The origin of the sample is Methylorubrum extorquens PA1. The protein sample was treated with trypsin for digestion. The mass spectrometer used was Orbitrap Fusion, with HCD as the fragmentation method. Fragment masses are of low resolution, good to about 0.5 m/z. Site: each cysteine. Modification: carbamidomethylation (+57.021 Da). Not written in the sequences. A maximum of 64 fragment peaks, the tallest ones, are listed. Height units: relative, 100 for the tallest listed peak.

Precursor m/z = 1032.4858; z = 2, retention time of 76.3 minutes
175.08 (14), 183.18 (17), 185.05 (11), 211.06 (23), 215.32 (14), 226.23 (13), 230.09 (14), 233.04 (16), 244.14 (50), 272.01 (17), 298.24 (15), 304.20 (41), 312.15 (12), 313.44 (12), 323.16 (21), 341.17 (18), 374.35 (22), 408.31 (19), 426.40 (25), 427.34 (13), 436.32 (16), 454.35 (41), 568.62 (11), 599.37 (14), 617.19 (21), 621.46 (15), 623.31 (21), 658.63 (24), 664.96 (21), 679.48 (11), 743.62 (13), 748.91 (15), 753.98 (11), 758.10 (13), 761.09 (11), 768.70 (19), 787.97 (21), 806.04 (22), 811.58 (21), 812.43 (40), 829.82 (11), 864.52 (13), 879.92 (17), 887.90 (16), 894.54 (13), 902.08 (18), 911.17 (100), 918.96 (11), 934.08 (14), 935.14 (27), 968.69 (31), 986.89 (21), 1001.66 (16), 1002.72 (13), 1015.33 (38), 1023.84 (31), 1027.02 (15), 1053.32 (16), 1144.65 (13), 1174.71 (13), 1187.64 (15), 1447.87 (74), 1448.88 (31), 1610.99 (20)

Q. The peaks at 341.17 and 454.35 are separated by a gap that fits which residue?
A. The spacing comes out at 113.18. That corresponds to leucine or isoleucine (L/I), residue mass 113.08.

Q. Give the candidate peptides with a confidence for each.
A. ENPIYPYWHQIGFDER - 99%

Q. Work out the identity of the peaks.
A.
175.08: y1
226.23: b2-H2O
244.14: b2
304.20: y2
323.16: b3-H2O
341.17: b3
426.40: a4
436.32: b4-H2O
454.35: b4
599.37: b5-H2O
617.19: b5
623.31: y5
664.96: b10^2+
806.04: y12^2+
864.52: y7
911.17: y14^2+
1001.66: y8
1023.84: precursor-H2O^2+
1187.64: y9
1447.87: y11
1448.88: y11 isotope
1610.99: y12

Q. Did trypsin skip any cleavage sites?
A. Zero missed sites.

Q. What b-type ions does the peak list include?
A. b2, b3, b4, b5 and b10.

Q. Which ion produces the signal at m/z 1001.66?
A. The ion y8 accounts for m/z 1001.66: the last 8 residues (HQIGFDER), charge 1+.